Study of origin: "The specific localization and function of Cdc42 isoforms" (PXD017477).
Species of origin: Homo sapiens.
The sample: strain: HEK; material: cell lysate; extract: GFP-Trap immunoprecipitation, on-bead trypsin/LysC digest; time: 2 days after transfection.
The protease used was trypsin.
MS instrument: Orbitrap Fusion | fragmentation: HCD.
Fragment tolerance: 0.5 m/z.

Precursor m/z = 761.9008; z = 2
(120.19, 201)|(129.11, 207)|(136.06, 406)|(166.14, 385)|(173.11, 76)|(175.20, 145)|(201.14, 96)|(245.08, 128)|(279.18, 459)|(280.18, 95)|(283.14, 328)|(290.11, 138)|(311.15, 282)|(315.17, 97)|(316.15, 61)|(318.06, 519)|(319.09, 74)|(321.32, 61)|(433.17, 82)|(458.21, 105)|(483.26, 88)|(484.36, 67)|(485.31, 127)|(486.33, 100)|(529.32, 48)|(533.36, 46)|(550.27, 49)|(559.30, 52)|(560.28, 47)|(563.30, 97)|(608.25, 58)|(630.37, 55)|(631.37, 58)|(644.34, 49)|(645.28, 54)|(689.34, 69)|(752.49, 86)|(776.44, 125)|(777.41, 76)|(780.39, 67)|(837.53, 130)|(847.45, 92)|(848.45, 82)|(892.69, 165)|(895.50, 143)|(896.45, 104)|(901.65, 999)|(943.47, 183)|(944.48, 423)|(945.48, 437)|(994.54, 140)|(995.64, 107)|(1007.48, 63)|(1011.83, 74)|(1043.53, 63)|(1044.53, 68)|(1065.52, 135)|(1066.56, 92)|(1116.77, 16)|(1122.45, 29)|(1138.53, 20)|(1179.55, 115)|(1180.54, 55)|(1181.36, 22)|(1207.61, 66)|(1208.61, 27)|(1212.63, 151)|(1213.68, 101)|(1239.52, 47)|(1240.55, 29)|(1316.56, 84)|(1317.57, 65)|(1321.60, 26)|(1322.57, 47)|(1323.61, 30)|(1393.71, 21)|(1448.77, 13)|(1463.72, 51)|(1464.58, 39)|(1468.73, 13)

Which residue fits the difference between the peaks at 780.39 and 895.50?
Gap of 115.11 observed, consistent with residue mass 115.03 for aspartate (D).

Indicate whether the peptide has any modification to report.
None.

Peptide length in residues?
Peptide length = 13 residues.

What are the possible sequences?
  YFFAVDTAYVAKK, 0.99

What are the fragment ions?
immonium F: 120.19
y1-H2O: 129.11
a2: 283.14
b2: 311.15
b3: 458.21
b4: 529.32
y10^2: 533.36
y5: 608.25
y7: 780.39
y8: 895.50
y8 iso1: 896.45
y9: 994.54
y9 iso1: 995.64
y10: 1065.52
y10 iso1: 1066.56
y11: 1212.63
y11 iso1: 1213.68

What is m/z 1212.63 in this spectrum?
You are looking at y11 at m/z 1212.63, which corresponds to the last 11 residues (FAVDTAYVAKK), charge 1+.

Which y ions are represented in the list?
y5, y7, y8, y9, y10 and y11.

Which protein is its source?
Protein YIF1A (YIF1A, O95070), residues 93 to 105.